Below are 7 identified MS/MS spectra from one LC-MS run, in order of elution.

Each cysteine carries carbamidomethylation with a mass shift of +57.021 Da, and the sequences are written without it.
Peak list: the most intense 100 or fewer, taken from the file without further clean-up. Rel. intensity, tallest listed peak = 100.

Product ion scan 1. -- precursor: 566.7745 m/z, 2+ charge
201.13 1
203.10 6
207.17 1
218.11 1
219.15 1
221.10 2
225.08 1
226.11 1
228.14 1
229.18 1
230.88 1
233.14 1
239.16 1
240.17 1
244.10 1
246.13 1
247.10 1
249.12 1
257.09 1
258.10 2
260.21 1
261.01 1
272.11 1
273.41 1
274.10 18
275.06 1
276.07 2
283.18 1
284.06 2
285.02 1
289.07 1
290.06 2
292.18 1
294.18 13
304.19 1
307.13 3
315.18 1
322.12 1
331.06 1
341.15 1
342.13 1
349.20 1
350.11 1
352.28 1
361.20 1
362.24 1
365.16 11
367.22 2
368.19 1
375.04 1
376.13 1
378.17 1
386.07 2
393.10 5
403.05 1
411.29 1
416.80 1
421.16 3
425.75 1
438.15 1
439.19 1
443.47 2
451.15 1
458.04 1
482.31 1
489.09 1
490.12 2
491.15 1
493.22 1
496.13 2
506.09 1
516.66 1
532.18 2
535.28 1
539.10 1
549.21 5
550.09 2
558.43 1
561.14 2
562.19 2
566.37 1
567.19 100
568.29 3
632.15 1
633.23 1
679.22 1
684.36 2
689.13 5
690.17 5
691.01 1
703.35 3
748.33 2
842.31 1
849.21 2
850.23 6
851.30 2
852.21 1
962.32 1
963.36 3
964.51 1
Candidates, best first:
* AVLCGAAEADR (prob. 90%)
Molecular formula: C45H77N15O17S | Theoretical neutral mass: 1131.5343 Da | Bonds covered: 8 of 10 | Protein's organism: Bacillus subtilis | Neutral mass: 1131.534 Da | Residues whose order the peaks leave open: A1-V2, D10-R11
Assigned peaks: {"284.06": "b3", "290.06": "y2", "361.20": "y3", "490.12": "y4", "561.14": "y5", "632.15": "y6", "689.13": "y7", "849.21": "y8", "962.32": "y9"}

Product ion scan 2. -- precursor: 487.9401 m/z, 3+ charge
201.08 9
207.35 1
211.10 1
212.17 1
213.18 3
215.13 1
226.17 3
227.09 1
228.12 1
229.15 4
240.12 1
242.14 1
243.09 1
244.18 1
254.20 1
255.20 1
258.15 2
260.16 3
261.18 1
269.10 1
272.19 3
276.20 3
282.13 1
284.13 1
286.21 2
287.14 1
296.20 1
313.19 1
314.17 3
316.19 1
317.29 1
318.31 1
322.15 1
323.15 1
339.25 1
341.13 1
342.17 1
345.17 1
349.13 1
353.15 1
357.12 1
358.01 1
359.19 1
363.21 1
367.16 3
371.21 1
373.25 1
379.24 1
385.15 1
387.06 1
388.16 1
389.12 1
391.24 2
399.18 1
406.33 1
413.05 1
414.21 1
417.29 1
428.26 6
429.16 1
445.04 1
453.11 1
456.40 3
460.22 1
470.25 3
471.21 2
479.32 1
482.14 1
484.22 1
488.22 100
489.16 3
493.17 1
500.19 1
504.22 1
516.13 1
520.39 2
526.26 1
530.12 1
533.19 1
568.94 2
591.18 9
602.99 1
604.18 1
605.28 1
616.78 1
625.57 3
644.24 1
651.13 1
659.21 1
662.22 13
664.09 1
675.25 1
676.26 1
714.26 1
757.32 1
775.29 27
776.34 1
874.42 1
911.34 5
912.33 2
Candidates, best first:
* VILPKPYGTSSSGR (prob. 90%)
Molecular formula: C65H108N18O20 | Theoretical neutral mass: 1460.7987 Da | Bonds covered: 3 of 13 | Protein's organism: Bacillus subtilis | Neutral mass: 1460.798 Da | Residues whose order the peaks leave open: V1-I2, L3-K5, P6-T9, S10-R14
Assigned peaks: {"213.18": "b2", "276.20": "b5++", "456.40": "y9++", "493.17": "y5", "625.57": "y12++", "911.34": "y9", "912.33": "y9 isotope"}

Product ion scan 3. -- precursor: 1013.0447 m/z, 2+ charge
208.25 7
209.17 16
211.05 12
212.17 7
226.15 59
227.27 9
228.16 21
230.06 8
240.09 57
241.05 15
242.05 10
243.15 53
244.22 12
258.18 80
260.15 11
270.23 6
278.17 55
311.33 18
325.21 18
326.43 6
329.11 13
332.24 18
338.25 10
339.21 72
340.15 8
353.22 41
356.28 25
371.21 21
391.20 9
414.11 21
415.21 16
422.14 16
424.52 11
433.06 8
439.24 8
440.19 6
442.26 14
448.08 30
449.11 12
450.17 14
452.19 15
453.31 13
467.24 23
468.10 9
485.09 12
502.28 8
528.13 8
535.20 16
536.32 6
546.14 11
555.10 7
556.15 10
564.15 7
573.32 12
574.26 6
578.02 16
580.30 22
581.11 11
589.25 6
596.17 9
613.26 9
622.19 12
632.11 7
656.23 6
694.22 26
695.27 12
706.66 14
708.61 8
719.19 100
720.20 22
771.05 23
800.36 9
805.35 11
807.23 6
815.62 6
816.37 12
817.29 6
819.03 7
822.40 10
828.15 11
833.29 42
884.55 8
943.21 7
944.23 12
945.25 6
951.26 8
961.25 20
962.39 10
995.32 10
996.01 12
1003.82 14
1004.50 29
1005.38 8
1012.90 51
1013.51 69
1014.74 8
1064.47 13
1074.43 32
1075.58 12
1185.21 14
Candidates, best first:
* EQLNKPLQIQNPSSGIMK (prob. 99%)
Molecular formula: C87H149N25O28S | Theoretical neutral mass: 2024.0725 Da | Bonds covered: 13 of 17 | Protein's organism: Bacillus subtilis | Neutral mass: 2024.075 Da | Residues whose order the peaks leave open: E1-Q2, P6-Q8, M17-K18
Assigned peaks: {"230.06": "a2", "240.09": "b2-H2O", "258.18": "b2", "278.17": "y2", "353.22": "b3-H2O", "371.21": "b3", "391.20": "y3", "448.08": "y4", "449.11": "y4 isotope", "467.24": "b4-H2O", "485.09": "b4", "535.20": "y5", "536.32": "y5 isotope", "596.17": "b5-NH3", "613.26": "b5", "622.19": "y6", "719.19": "y7", "720.20": "y7 isotope", "771.05": "y14++", "805.35": "b7-H2O", "833.29": "y8", "884.55": "y16++", "943.21": "y9-H2O", "951.26": "b8", "961.25": "y9", "962.39": "y9 isotope", "1003.82": "prec-H2O++", "1064.47": "b9", "1074.43": "y10", "1075.58": "y10 isotope"}

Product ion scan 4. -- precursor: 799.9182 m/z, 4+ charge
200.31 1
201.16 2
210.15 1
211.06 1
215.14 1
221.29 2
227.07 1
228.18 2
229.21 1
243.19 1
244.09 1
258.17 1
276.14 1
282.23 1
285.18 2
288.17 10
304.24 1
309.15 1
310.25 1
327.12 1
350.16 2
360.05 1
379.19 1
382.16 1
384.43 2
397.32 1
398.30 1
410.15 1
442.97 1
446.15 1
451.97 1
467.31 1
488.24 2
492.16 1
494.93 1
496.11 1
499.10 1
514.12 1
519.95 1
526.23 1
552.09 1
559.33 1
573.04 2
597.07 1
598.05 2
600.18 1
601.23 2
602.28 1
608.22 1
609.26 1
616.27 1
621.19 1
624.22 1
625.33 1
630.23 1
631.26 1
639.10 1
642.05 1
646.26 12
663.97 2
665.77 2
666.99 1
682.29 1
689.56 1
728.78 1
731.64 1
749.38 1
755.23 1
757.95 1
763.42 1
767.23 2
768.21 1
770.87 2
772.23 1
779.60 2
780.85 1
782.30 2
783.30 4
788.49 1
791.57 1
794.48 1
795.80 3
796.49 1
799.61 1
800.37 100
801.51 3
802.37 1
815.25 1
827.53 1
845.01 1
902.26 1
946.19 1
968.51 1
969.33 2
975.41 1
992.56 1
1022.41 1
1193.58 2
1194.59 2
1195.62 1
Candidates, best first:
* QVVSLVNEHLHSMTLMSPPESIHALGLEK (prob. 90%)
Molecular formula: C140H230N38O43S2 | Theoretical neutral mass: 3195.6420 Da | Bonds covered: 11 of 28 | Protein's organism: Bacillus subtilis | Neutral mass: 3195.644 Da | Residues whose order the peaks leave open: Q1-V2, S4-T14, P19-H23, G26-L27, E28-K29
Assigned peaks: {"210.15": "b2-H2O", "228.18": "b2", "276.14": "y2", "309.15": "b3-H2O", "327.12": "b3", "446.15": "y4", "559.33": "y5", "609.26": "b6-NH3", "630.23": "y6", "646.26": "y12++", "689.56": "y13++", "749.38": "y7-H2O", "755.23": "y14++", "788.49": "b14++", "845.01": "b15++", "1193.58": "y11", "1194.59": "y11 isotope"}

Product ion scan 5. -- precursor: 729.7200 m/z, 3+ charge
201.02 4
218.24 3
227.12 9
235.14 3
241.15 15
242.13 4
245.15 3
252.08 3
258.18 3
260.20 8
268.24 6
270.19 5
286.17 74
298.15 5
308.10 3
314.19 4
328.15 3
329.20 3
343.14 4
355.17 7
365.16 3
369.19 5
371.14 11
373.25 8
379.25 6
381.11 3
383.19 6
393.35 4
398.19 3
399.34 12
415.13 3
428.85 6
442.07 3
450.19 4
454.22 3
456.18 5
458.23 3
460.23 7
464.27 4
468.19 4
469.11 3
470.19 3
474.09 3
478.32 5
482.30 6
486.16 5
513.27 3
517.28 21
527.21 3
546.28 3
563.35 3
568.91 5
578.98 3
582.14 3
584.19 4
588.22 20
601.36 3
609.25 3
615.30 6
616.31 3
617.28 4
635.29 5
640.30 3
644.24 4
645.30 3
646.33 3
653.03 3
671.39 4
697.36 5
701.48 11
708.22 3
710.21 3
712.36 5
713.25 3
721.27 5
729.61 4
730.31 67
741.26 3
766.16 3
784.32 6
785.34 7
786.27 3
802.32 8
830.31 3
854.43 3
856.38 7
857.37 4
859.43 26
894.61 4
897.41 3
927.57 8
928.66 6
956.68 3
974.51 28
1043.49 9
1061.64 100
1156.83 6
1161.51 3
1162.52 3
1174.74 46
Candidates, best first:
* VPTAIYANSDEVAAGIHLFAK (prob. 90%)
Molecular formula: C100H155N25O30 | Theoretical neutral mass: 2186.1372 Da | Bonds covered: 11 of 20 | Protein's organism: Bacillus subtilis | Neutral mass: 2186.138 Da | Residues whose order the peaks leave open: V1-T3, Y6-N8, S9-E11, G15-I16, F19-K21
Assigned peaks: {"298.15": "b3", "365.16": "y3", "369.19": "b4", "478.32": "y4", "482.30": "b5", "615.30": "y5", "701.48": "b14++", "785.34": "y7", "786.27": "y7 isotope", "830.31": "b8", "856.38": "y8", "857.37": "y8 isotope", "927.57": "y9", "928.66": "y9 isotope", "1161.51": "b11"}

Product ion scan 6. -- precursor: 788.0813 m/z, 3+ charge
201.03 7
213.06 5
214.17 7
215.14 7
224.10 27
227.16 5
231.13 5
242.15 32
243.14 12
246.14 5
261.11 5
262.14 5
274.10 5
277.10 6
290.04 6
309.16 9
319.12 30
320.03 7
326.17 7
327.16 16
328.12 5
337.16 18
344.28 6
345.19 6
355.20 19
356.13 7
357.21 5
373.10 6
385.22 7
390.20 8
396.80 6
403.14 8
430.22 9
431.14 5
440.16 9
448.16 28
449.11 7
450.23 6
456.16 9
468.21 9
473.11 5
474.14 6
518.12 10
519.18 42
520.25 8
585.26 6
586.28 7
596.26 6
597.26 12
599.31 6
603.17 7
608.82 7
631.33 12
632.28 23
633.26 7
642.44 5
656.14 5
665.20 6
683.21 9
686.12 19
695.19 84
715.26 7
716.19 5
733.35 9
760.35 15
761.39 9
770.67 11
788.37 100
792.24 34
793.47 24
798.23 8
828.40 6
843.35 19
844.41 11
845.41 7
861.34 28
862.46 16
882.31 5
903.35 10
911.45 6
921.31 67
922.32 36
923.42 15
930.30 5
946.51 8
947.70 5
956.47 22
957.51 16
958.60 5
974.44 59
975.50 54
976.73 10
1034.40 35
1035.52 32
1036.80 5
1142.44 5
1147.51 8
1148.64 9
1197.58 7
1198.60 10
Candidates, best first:
* KLFELETIPGSLIECIAEGDK (prob. 99%)
Molecular formula: C105H172N24O35S | Theoretical neutral mass: 2361.2138 Da | Bonds covered: 14 of 20 | Protein's organism: Bacillus subtilis | Neutral mass: 2361.222 Da | Residues whose order the peaks leave open: K1-L2, F3-L5, P9-S11, D20-K21
Assigned peaks: {"214.17": "a2", "224.10": "b2-H2O", "242.15": "b2", "262.14": "y2", "319.12": "y3", "396.80": "y7++", "448.16": "y4", "449.11": "y4 isotope", "518.12": "b4 or y9++", "519.18": "y5", "520.25": "y5 isotope", "599.31": "b11-H2O++", "631.33": "b5", "632.28": "y6", "633.26": "y6 isotope", "695.19": "y13++", "760.35": "b6", "761.39": "b6 isotope", "792.24": "y7", "843.35": "b7-H2O", "861.34": "b7", "862.46": "b7 isotope", "903.35": "y8-H2O", "921.31": "y8", "922.32": "y8 isotope", "946.51": "a8", "956.47": "b8-H2O", "974.44": "b8", "1034.40": "y9", "1147.51": "y10", "1197.58": "b11-H2O"}

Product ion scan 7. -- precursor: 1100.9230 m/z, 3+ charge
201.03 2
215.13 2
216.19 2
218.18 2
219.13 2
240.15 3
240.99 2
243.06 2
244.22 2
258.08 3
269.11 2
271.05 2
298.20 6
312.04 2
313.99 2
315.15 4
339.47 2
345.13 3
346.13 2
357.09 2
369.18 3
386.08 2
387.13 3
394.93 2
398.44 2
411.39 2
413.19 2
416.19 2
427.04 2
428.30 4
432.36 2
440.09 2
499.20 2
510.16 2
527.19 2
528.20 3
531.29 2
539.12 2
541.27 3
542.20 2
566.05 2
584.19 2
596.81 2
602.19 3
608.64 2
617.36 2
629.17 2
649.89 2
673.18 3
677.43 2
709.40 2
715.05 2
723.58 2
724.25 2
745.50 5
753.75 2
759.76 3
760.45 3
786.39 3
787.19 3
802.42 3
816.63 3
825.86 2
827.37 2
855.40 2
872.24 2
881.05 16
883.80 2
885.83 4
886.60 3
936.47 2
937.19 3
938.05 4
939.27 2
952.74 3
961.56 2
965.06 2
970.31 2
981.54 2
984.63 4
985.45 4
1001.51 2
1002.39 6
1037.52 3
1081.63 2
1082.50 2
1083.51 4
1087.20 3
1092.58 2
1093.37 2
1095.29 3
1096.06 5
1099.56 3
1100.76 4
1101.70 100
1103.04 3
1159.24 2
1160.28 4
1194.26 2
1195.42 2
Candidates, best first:
* TLGRVPTVQEIADHLEIEAEDVVLAQEAVR (prob. 99%)
Molecular formula: C143H238N40O49 | Theoretical neutral mass: 3299.7361 Da | Bonds covered: 11 of 29 | Protein's organism: Bacillus subtilis | Neutral mass: 3299.747 Da | Residues whose order the peaks leave open: T1-L2, G3-R4, P6-E10, I11-I17, A19-D21, Q26-E27, A28-R30
Assigned peaks: {"215.13": "b2", "345.13": "y3", "428.30": "b4", "527.19": "b5", "602.19": "y5", "673.18": "y6", "786.39": "y7", "937.19": "b17++", "984.63": "y9", "1001.51": "b18++", "1081.63": "b10", "1159.24": "b21++"}

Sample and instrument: Species of origin: Bacillus subtilis subsp. subtilis NCIB 3610 = ATCC 6051 = DSM 10. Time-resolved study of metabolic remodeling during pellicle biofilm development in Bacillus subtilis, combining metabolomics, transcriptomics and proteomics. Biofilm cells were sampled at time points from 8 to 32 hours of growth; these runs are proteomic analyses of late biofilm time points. The sample: strain: NCIB 3610; material: pellicle biofilm cells; time: 32 h. Proteins were digested with trypsin. Fragmentation method: HCD. Fragment tolerance: 0.5 m/z.